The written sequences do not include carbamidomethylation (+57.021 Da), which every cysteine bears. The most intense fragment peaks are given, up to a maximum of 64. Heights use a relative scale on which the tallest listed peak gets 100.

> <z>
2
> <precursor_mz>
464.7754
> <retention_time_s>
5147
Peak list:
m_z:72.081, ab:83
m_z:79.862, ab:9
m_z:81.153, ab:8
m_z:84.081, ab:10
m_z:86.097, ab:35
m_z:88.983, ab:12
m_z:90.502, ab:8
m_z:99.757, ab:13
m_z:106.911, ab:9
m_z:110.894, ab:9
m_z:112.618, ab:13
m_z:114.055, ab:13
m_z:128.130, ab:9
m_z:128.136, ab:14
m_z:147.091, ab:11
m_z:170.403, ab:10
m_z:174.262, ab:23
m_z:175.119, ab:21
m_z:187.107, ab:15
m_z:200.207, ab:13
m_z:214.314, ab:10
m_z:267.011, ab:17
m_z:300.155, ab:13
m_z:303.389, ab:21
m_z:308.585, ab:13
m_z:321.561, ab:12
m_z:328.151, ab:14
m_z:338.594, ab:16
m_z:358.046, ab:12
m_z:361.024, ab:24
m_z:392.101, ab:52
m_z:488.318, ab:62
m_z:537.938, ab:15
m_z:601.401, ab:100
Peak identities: y1 +R 175.119; y4 +SLL 488.318; y5 +L 601.401; b1 +[Acetyl]-A 114.055; b3 +DV 328.151; a3 300.155; imm(V) 72.081; imm(L/I) 86.097
Ranking: {"[Acetyl]-ADVLSLLR": "fairly high, 95%"}
Elemental formula: C41H73N11O13
Mass error: -2.9 ppm
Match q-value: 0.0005
Protein: Parafibromin (A0A5K4FBZ1)
Taxon: Schistosoma mansoni

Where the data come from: Origin (species): Schistosoma mansoni. Recorded for this sample: material: esophageal fragment of adult worm; time: adult, 45 days after mouse infection. The protease used was trypsin. Which instrument? Q Exactive HF.